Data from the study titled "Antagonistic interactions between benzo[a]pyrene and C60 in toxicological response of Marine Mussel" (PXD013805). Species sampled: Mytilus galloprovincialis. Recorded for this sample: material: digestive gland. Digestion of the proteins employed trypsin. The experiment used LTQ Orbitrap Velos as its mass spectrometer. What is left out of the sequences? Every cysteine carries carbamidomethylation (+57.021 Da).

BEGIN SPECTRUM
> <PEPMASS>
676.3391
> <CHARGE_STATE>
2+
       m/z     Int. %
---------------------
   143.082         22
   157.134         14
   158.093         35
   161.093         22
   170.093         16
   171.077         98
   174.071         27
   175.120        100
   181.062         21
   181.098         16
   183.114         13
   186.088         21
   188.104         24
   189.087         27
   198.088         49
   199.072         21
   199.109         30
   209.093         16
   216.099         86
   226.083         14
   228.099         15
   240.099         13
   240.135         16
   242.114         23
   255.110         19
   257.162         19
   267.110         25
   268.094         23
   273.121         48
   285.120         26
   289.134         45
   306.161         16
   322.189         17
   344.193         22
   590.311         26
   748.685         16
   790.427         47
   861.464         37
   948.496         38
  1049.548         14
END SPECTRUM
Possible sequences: {"STNTSALSGAGVMR": "99%"}
Monoisotopic mass: 1350.6562 Da
Intensity explained: 64%
Bonds covered: 8 of 13
From protein: Sorting nexin-2 (MGAL_10B019760, A0A8B6DEG7)
Residues: 277-290
Order not shown by the fragments: S1-T2, L7-S8, G9-V12
What each peak is: y1-NH3 at 158.093 | a2 at 161.093 | b2-H2O at 171.077 | y1 at 175.120 | int. GAG at 186.088 | int. TN-CO at 188.104 | b2 at 189.087 | int. TN-H2O at 198.088 | int. TN at 216.099 | int. SGAG at 273.121 | b3-H2O at 285.120 | y2-NH3 at 289.134 | y2 at 306.161 | y6 at 590.311 | y8 at 790.427 | y9 at 861.464 | y10 at 948.496 | y11 at 1049.548